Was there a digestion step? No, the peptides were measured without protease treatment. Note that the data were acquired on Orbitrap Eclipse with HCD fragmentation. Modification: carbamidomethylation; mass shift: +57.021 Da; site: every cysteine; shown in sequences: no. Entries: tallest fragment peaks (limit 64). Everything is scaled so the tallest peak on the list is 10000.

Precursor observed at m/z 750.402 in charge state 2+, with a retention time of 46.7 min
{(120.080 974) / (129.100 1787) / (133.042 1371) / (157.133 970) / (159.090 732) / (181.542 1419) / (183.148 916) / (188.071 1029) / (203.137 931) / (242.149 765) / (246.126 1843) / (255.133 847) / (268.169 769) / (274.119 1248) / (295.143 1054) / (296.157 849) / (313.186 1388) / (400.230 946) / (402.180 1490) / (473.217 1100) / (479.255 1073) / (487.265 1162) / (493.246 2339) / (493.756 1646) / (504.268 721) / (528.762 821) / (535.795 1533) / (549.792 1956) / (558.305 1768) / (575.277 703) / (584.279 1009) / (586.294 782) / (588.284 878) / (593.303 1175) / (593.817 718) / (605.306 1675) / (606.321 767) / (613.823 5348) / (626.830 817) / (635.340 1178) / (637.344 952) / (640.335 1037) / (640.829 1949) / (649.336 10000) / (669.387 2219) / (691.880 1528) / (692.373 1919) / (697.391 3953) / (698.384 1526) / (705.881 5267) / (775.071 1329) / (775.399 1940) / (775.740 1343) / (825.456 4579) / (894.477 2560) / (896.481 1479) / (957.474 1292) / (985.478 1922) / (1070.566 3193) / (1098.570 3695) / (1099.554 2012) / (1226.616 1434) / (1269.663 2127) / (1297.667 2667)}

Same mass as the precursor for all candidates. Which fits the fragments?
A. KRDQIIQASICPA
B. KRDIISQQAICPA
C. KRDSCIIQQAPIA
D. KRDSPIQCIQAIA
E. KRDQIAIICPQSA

(D)

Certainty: confident, 99%
Peak annotations: Imm-C(cam) 133.042; y2 203.137; internal IQ 242.149; internal IQA 313.186; b3 400.230; internal IQC 402.180; internal CIQA 473.217; b4 487.265; b8^2+ 493.246; b9^2+ 549.792; b10-NH3^2+ 605.306; b10^2+ 613.823; b11-H2O^2+ 640.335; b11-NH3^2+ 640.829; b11^2+ 649.336; b6 697.391; b12^2+ 705.881; b7 825.456; b8 985.478; b9 1098.570; b10 1226.616; a11 1269.663; b11 1297.667